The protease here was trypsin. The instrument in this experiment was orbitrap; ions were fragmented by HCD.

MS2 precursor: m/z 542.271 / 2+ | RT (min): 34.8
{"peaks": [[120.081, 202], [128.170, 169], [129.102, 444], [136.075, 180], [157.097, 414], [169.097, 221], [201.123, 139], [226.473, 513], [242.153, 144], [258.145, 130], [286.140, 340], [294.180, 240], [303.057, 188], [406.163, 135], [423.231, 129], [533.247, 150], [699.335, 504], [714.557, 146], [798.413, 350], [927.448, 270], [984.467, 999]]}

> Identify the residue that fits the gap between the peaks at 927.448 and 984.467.
Gap: 57.019 | Match: glycine (G) | Residue mass: 57.021

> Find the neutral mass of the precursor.
Subtract 1.00728 from the m/z and multiply the result by 2: 1082.527 Da.

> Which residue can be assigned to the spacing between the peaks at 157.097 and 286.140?
The spacing comes out at 129.043. That corresponds to glutamate (E), residue mass 129.043.

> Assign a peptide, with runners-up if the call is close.
VGEVFEEFK (0.99)

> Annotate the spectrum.
120.081 [imm. F] | 129.102 [a2] | 157.097 [b2] | 258.145 [a3] | 286.140 [b3] | 294.180 [y2] | 406.163 [int FEE] | 699.335 [y5] | 927.448 [y7] | 984.467 [y8]

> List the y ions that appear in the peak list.
y2, y5, y7 and y8.

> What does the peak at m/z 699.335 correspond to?
The identity of the m/z 699.335 peak is y5: the last 5 residues (FEEFK), charge 1+.

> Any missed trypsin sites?
Zero.